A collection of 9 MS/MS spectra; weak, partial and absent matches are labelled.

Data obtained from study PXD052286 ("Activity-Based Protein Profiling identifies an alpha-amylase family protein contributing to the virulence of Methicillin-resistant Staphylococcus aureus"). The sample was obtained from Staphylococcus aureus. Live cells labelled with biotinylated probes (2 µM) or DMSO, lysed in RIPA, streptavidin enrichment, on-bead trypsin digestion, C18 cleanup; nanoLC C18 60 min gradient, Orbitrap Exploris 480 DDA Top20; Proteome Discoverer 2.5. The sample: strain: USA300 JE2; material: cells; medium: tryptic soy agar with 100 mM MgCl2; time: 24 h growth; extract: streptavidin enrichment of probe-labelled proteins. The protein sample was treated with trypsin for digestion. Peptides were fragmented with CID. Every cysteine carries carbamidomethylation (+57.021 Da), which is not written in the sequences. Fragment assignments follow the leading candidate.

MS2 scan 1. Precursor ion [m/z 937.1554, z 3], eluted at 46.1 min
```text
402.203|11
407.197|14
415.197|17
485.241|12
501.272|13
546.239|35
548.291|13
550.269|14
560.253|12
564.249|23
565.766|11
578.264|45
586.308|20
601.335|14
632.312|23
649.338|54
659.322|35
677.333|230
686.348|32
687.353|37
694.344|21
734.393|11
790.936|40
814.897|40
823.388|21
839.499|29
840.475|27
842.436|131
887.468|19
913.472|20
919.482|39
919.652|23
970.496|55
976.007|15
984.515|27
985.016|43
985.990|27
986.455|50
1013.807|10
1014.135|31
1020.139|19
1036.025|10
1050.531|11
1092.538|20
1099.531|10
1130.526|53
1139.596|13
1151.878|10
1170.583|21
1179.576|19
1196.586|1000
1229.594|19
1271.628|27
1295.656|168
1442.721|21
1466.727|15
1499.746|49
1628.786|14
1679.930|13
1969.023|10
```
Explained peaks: y11(2+) 565.766 | b8 839.499 | y8 842.436 | y9 913.472 | y10 970.496 | y19(2+) 985.990 | y21(2+) 1092.538 | y11 1130.526 | y12 1229.594 | b16 1679.930
Candidates, best first:
1. LSVLNVNVGNDTLQIVCGAPNVEAGQK (highly likely, 90%)
Modifications: only the fixed ones | Calculated mass: 2808.4440 Da | Intensity explained: 13% | Precursor neutral mass: 2808.444 Da

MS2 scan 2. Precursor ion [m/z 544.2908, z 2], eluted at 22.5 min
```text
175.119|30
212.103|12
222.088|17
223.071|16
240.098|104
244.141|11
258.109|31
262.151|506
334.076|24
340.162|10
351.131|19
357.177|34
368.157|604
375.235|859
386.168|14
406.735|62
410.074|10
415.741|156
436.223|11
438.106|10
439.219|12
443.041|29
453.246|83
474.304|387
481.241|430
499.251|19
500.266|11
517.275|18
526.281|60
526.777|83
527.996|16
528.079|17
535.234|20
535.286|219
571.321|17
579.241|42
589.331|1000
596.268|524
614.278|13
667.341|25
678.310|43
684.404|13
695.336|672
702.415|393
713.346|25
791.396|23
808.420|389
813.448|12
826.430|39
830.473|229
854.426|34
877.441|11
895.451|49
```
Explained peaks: y1 175.119 | b2-H2O 240.098 | y2-H2O 244.141 | b2 258.109 | y2 262.151 | int(QLD) 357.177 | b3-H2O 368.157 | y3 375.235 | b3 386.168 | y7-H2O(2+) 406.735 | y7(2+) 415.741 | y4 474.304 | b4-H2O 481.241 | b4 499.251 | p-H2O(2+) 535.286 | y5-H2O 571.321 | y5 589.331 | b5-H2O 596.268 | b5 614.278 | y6-H2O 684.404 | b6-H2O 695.336 | y6 702.415 | b6 713.346 | b7-H2O 808.420 | y7-NH3 813.448 | b7 826.430 | y7 830.473 | b8-H2O 895.451
Candidates, best first:
1. EQQLDVISR (almost certain, 99%)
Modifications: none | Calculated mass: 1086.5669 Da | Intensity explained: 91% | Organism: Staphylococcus aureus | Precursor neutral mass: 1086.567 Da

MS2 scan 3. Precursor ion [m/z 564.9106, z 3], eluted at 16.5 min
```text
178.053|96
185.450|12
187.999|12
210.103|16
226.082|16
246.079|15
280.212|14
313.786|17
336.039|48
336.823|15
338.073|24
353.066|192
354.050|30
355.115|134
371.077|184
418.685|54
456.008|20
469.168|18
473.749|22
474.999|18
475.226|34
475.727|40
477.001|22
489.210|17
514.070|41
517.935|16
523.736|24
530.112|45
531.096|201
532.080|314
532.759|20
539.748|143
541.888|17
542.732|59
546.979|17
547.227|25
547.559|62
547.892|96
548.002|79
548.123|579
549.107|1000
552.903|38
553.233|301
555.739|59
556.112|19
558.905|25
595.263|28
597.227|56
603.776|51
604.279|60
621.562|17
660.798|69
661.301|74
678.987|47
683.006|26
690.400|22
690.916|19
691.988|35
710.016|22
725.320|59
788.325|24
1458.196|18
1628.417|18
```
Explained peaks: b2-H2O 226.082 | y6(2+) 418.685 | b4-H2O 469.168 | y7(2+) 475.226 | y7(2+) iso1 475.727 | y8(2+) 539.748 | p-H2O(3+) 558.905 | y9-NH3(2+) 595.263 | b5-H2O 597.227 | y9(2+) 603.776 | y9(2+) iso1 604.279 | y10(2+) 660.798 | y10(2+) iso1 661.301 | y11(2+) 725.320
Candidates, best first:
1. ENENQEIHYEEMK (highly likely, 90%)
Modifications: none | Calculated mass: 1691.7097 Da | Intensity explained: 15% | Precursor neutral mass: 1691.710 Da

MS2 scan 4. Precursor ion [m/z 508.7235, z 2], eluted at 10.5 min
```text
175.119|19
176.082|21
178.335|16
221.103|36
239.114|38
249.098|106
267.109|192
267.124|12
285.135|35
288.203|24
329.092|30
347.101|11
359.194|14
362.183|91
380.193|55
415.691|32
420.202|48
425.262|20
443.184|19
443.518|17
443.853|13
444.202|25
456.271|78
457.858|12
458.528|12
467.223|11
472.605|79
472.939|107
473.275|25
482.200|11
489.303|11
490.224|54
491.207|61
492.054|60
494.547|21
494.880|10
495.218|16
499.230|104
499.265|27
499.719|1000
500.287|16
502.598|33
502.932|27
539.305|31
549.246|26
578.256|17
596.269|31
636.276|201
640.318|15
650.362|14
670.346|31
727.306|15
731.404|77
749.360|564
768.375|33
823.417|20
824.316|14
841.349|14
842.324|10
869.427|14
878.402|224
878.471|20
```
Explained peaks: y1 175.119 | y2 288.203 | b3-H2O 329.092 | b3 347.101 | y6(2+) 415.691 | y3 425.262 | y7(2+) 444.202 | p-H2O(2+) 499.719 | y4 539.305 | y5 670.346 | b7-H2O 824.316 | b7 842.324
Candidates, best first:
1. EGCMNHLR (almost certain, 99%)
Modifications: only the fixed ones | Calculated mass: 1015.4328 Da | Intensity explained: 31% | Organism: Staphylococcus aureus | Precursor neutral mass: 1015.432 Da

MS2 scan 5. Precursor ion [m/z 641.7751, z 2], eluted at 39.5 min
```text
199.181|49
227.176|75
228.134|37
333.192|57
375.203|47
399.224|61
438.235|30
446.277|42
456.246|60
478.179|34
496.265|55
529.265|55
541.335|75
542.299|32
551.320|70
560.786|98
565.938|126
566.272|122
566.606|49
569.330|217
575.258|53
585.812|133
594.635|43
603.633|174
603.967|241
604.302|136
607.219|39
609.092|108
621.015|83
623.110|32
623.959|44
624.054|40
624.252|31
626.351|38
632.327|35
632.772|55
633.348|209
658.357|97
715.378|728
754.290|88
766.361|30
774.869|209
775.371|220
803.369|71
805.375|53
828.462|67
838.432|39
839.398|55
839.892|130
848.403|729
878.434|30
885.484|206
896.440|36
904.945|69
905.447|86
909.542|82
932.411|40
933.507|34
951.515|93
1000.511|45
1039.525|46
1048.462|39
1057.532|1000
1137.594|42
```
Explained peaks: y4 478.179 | b5 529.265 | y5 607.219 | p-H2O(2+) 632.772 | y6 754.290 | b7 805.375 | b9 1048.462
Candidates, best first:
1. DALTQFENETD (highly likely, 90%)
Modifications: none | Calculated mass: 1281.5361 Da | Intensity explained: 5% | Precursor neutral mass: 1281.536 Da

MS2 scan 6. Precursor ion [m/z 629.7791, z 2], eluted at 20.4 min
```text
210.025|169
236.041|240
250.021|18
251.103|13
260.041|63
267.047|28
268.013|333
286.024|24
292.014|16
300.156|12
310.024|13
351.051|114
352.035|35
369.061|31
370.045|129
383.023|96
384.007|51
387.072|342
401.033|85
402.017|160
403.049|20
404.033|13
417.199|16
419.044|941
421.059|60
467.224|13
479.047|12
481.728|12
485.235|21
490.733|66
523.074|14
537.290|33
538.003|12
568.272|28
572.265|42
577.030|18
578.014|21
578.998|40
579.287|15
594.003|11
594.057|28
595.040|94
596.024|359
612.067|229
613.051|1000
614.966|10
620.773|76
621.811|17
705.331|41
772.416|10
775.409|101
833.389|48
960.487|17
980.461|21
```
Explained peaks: a2 251.103 | y7(2+) 417.199 | y3 467.224 | y8-H2O(2+) 481.728 | y8(2+) 490.733 | y4 568.272 | y9(2+) 572.265 | p-H2O(2+) 620.773 | y5 705.331 | y7 833.389 | y8 980.461
Candidates, best first:
1. DYFGAHTYER (highly likely, 90%)
Modifications: none | Calculated mass: 1257.5415 Da | Intensity explained: 7% | Organism: Staphylococcus aureus | Precursor neutral mass: 1257.544 Da

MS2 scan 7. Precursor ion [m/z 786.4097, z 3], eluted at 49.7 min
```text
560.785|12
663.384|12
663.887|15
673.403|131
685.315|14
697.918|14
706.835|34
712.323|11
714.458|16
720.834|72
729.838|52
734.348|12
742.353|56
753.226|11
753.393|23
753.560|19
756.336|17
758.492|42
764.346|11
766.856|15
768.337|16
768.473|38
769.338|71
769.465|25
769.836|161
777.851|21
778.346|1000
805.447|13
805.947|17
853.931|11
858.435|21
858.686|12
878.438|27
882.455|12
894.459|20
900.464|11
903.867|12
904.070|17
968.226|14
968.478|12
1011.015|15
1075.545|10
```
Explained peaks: y9-H2O(2+) 560.785 | y7 878.438
Candidates, best first:
1. FITQNKVNHHFITTQTHYK (about even, 60%)
Precursor neutral mass: 2356.207 Da

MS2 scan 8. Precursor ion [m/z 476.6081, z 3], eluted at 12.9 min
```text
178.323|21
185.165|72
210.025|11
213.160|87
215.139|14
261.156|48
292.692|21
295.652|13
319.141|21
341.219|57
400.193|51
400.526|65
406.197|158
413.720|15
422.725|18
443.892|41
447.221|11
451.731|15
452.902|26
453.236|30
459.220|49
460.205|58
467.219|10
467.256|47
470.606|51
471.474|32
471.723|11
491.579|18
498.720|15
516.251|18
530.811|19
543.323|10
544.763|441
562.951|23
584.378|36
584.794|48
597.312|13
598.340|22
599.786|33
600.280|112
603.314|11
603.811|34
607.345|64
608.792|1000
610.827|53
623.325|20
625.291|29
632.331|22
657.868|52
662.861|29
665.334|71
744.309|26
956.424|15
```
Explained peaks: b2 215.139 | y2 261.156 | y5(2+) 292.692 | b7-H2O(2+) 413.720 | b7(2+) 422.725 | p-H2O(3+) 470.606 | y5 584.378 | y10-H2O(2+) 598.340 | y10(2+) 607.345 | y11(2+) 657.868
Candidates, best first:
1. LTEDKKEPLLNK (highly likely, 90%)
Modifications: none | Calculated mass: 1426.8031 Da | Intensity explained: 10% | Precursor neutral mass: 1426.802 Da

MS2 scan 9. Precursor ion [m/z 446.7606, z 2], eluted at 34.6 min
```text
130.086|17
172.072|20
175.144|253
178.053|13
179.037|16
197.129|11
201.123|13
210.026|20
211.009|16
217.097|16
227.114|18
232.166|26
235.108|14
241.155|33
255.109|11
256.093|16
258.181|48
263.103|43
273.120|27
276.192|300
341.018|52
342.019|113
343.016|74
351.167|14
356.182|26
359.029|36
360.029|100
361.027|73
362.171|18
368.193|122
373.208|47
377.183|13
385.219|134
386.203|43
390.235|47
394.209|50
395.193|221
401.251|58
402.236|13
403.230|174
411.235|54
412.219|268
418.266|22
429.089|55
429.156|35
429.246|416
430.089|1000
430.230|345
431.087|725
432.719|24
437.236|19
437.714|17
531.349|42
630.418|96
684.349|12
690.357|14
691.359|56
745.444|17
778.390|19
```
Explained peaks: y1-NH3 130.086 | y4-NH3(2+) 201.123 | a2 235.108 | b2 263.103 | b3 362.171 | y4 418.266 | y5 531.349 | y6 630.418 | y7 745.444
Candidates, best first:
1. FDVLALSK (highly likely, 90%)
Modifications: none | Calculated mass: 891.5066 Da | Intensity explained: 5% | Organism: Staphylococcus aureus | Precursor neutral mass: 891.507 Da